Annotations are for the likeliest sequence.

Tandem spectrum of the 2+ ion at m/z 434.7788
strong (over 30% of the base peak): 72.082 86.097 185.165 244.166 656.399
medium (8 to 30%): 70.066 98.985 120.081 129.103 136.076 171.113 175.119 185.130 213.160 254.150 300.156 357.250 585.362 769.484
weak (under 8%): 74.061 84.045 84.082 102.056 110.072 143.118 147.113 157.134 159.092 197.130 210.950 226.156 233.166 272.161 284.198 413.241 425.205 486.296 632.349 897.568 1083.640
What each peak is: 147.11 is y1, 244.17 is y2, 357.25 is y3, 486.30 is y4, 585.36 is y5, 656.40 is y6, 769.48 is y7, 213.16 is b2, 284.20 is b3, 129.10 is y1-18, 226.16 is y2-18, 185.17 is a2, 143.12 is int AV-28, 157.13 is int IA-28, 171.11 is int AV, 185.13 is int IA, 300.16 is int AVE, 413.24 is int IAVE, 70.07 is imm P, 72.08 is imm V, 84.05 is imm E-18, 84.08 is imm K-17, 86.10 is imm L/I, 102.06 is imm E
Putative IDs: {"VIAVELPK": "firm"}
Modifications: none | Monoisotopic mass: 867.5430 Da | Share of listed intensity explained: 79% | Backbone bonds with an ion: 7 of 7 | Measured neutral mass: 867.543 Da

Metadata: Sample origin: Enterobacter cloacae. Sample details: strain: ATCC 23355; material: cell lysate; extract: streptavidin enrichment of click-labelled proteins. Enzyme: trypsin. Instrument for these spectra: Q Exactive Plus. Fragment m/z values are singly charged equivalents where a charge could be assigned, and as recorded otherwise.